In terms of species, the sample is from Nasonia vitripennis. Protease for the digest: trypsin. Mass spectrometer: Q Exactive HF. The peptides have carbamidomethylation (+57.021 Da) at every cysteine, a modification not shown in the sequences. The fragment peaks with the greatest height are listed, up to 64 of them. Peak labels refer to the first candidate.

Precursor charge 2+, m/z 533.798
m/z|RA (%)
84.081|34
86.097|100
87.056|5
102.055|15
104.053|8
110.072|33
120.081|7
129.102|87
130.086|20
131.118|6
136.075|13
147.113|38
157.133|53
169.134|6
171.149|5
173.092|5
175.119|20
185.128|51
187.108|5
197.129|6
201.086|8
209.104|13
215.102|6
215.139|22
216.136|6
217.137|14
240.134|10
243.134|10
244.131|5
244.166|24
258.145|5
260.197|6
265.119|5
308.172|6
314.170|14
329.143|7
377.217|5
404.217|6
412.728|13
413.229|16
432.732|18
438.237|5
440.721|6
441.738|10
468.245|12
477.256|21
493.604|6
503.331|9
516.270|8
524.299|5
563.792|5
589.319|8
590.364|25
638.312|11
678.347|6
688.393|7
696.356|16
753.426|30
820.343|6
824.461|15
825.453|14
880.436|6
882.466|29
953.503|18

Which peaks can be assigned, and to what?
147.113: y1+, 503.331: y4+, 590.364: y5+, 753.426: y6+, 377.217: y6++, 882.466: y7+, 441.738: y7++, 953.503: y8+, 477.256: y8++, 185.128: b2+, 314.170: b3+, 129.102: y1-H2O+, 130.086: y1-NH3+, 432.732: y7-H2O++, 468.245: y8-H2O++, 157.133: a2+, 173.092: internal AE-CO, 201.086: internal AE, 84.081: imm. K-NH3, 86.097: imm. L/I, 102.055: imm. E, 136.075: imm. Y

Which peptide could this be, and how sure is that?
LAEYSSLRK
Probability correct: 98%

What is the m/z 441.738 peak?
The ion y7++ gives the peak at m/z 441.738; it corresponds to the last 7 residues (EYSSLRK), charge 2+.

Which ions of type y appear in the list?
y1, y4, y5, y6, y7 and y8.

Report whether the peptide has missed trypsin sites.
1 left uncut: after R8.

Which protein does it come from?
non-specific serine/threonine protein kinase (A0A7M7T6N7), residues 8751 to 8759; the same sequence is also encoded elsewhere (other genes: 9).